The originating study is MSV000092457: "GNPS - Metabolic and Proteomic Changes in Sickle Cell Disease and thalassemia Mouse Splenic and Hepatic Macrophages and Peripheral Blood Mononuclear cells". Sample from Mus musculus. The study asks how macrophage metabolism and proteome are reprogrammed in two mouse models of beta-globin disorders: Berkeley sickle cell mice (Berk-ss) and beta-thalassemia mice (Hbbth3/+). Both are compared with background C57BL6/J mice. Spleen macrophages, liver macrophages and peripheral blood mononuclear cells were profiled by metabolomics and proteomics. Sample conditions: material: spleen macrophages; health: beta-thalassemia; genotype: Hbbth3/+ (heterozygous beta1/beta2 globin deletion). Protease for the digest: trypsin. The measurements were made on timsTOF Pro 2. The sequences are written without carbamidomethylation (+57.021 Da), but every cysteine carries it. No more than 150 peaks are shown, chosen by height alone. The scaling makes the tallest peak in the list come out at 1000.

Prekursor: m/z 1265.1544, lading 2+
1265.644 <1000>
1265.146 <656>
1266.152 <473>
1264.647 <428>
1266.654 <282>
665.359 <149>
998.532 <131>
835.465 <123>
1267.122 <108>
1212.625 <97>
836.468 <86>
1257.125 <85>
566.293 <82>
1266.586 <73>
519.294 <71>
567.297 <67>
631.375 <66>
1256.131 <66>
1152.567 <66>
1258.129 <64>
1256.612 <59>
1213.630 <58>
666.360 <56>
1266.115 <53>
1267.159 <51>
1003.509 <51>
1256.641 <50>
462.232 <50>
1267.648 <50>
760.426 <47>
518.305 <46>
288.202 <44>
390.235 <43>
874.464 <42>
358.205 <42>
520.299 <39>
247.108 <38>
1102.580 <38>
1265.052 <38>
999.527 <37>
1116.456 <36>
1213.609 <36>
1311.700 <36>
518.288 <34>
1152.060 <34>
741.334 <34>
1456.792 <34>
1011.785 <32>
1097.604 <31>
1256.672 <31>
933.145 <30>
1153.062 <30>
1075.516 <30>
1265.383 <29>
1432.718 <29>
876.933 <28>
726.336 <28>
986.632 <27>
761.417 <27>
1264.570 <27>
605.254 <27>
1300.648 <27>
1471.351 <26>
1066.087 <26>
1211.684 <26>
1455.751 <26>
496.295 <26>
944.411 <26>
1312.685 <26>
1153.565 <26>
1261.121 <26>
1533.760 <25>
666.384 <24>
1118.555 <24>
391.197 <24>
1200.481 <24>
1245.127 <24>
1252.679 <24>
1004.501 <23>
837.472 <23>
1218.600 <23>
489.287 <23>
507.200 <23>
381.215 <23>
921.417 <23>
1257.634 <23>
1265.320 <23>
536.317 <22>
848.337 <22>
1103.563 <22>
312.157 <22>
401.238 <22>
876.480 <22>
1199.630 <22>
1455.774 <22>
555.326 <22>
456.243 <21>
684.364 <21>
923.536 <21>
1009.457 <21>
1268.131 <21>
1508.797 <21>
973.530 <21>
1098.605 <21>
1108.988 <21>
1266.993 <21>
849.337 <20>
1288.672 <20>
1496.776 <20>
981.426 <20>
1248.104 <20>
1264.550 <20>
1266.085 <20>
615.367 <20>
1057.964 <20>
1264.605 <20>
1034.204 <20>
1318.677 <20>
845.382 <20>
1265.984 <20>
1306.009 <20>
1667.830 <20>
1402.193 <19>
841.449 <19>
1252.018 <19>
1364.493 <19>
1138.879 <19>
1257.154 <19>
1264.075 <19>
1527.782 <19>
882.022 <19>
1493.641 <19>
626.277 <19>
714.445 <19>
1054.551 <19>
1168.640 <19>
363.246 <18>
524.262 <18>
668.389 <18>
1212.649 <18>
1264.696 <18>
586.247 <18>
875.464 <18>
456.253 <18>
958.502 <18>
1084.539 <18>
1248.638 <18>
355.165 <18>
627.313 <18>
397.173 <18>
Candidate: LIYQIENENTVDVYGIVYDLR 0.99
Molecular formula: C115H177N27O37
Mass error: +5.7 ppm
Backbone bonds with an ion: 15 of 20
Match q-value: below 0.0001
Protein: Receptor-type tyrosine-protein phosphatase eta (Ptprj, Q64455)
Measured neutral mass: 2528.294 Da
Assigned peaks: y2+ = 288.202, y4+ = 566.293, y5+ = 665.359, y7+ = 835.465, y8+ = 998.532, y9+ = 1097.604, y10+ = 1212.625, y11+ = 1311.700, y19++ = 1152.060, b3+ = 390.235, b4+ = 518.305, b5+ = 631.375, b6+ = 760.426, b7+ = 874.464, b8+ = 1003.509, b10+ = 1218.600, y6-NH3+ = 761.417, y13-H2O+ = 1508.797, y15-NH3++ = 876.933, b11-NH3+ = 1300.648, precursor-H2O++ = 1256.131, precursor++ = 1265.146, y5+ isotope = 666.360, y7+ isotope = 836.468, y7+ 2nd isotope = 837.472, b7+ isotope = 875.464, y8+ isotope = 999.527, y9+ isotope = 1098.605, y19++ isotope = 1152.567, y19++ 2nd isotope = 1153.062, y19++ 3rd isotope = 1153.565, y10+ isotope = 1213.630, precursor-H2O++ isotope = 1256.641, precursor++ isotope = 1265.644